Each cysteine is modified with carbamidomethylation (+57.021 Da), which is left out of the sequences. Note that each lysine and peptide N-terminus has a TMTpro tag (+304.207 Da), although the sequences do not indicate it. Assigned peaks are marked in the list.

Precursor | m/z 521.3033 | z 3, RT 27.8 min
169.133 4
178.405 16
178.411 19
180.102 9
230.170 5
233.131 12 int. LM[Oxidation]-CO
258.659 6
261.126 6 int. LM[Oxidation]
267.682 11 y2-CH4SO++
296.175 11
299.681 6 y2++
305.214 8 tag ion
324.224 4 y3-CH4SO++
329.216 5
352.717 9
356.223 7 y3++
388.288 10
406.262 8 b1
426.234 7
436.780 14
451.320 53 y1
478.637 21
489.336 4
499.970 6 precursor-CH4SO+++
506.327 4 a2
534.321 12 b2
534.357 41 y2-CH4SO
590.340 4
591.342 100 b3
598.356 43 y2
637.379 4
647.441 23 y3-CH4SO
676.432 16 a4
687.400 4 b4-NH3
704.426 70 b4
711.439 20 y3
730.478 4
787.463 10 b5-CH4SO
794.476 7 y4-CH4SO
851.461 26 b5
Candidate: TQGLM[Oxidation]IM[Oxidation]K
Conf.: almost certain
Mods: oxidation on M5 and oxidation on M7 | Molecular formula: C55[13C]14H122N12[15N]4O19S2 | Explained intensity: 77% | Bonds covered: 7 of 7 | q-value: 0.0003 | Protein's organism: Homo sapiens | Precursor neutral mass: 1560.888 Da

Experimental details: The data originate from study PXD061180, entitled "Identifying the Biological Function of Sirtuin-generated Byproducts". Species sampled: Homo sapiens. Sample conditions: strain: HCT116; material: cell lysate; extract: soluble fraction after 48-58 °C heat gradient; multiplexed treatments: water control, O-acetyl-ADP-ribose, ADP-ribose, nicotinamide, NAD, AMP (1 mM each). Cleavage enzyme: trypsin. Instrument used: Orbitrap Fusion Lumos. Fragmentation used: HCD.